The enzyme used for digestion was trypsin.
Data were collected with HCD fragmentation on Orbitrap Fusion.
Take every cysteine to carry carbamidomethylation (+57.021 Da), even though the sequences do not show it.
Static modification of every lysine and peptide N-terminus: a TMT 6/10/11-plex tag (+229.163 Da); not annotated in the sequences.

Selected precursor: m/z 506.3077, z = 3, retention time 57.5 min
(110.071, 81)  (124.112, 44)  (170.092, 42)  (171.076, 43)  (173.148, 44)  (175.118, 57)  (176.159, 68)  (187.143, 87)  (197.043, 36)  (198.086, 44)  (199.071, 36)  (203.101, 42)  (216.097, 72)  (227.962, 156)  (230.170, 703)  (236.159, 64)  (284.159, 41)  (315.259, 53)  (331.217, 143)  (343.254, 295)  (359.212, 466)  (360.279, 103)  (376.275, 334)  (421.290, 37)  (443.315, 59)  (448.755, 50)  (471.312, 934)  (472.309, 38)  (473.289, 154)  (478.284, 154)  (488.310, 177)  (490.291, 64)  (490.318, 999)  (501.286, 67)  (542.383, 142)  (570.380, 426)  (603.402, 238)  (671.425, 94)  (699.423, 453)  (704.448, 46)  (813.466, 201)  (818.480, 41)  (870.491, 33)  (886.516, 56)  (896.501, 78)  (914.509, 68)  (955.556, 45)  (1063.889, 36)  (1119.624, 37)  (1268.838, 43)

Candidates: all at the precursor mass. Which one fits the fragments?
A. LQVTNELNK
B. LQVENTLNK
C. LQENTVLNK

Final answer: B, LQVENTLNK. Matches (b and y ions) = 8 for A, 10 for B and 6 for C.

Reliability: 0.99
Assignments: int(NT-H2O) 198.086, int(NT) 216.097, intact tag 230.170, a1 315.259, b1 343.254, y1 376.275, a2 443.315, b2 471.312, y2-H2O 472.309, y2-NH3 473.289, y2 490.318, a3 542.383, b3 570.380, y3 603.402, a4 671.425, b4 699.423, y4 704.448, b5 813.466, a6 886.516, b6-H2O 896.501, b6 914.509